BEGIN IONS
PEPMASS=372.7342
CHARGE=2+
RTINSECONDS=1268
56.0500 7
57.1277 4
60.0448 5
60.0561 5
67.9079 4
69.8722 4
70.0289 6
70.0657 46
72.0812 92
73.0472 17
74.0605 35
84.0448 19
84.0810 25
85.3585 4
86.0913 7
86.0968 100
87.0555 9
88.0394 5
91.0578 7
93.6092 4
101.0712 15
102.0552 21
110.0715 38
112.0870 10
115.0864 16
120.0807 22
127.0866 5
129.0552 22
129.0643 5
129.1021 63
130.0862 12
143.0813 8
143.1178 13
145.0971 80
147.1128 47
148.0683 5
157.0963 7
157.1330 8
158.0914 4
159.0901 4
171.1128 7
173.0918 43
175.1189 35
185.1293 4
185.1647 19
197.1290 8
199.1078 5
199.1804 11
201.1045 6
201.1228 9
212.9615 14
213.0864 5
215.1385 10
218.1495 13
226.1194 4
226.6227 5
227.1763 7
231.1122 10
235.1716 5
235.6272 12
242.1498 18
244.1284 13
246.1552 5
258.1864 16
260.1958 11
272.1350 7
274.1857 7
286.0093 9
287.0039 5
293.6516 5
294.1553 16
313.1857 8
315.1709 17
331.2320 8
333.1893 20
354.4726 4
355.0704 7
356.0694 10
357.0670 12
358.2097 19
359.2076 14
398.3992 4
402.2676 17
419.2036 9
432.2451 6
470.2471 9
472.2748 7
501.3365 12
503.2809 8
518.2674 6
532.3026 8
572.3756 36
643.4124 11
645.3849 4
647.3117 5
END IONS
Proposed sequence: TAAVALAK
Match confidence: confident
Elemental formula: C33H61N9O10 | Intensity explained: 46% | From protein: FHF complex subunit HOOK interacting protein 2A (FHIP2A, A0JNG7) | Position in protein: 377-384 | Order not shown by the fragments: none
Peak annotations: imm. V at 72.0812, a1 at 74.0605, imm. K-17 at 84.0810, imm. L/I at 86.0968, y1-18 at 129.1021, y1-17 at 130.0862, a2 at 145.0971, y1 at 147.1128, b2 at 173.0918, y2-17 at 201.1228, y2 at 218.1495, b3-18 at 226.1194, internal AAV at 242.1498, b3 at 244.1284, internal AAVA at 313.1857, y3 at 331.2320, y4 at 402.2676, y5 at 501.3365, y6 at 572.3756, y7 at 643.4124

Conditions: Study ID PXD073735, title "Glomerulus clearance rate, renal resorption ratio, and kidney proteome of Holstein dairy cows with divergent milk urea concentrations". The biological source of the sample is Bos taurus. The protease used was trypsin. The peptides were measured on Q Exactive HF.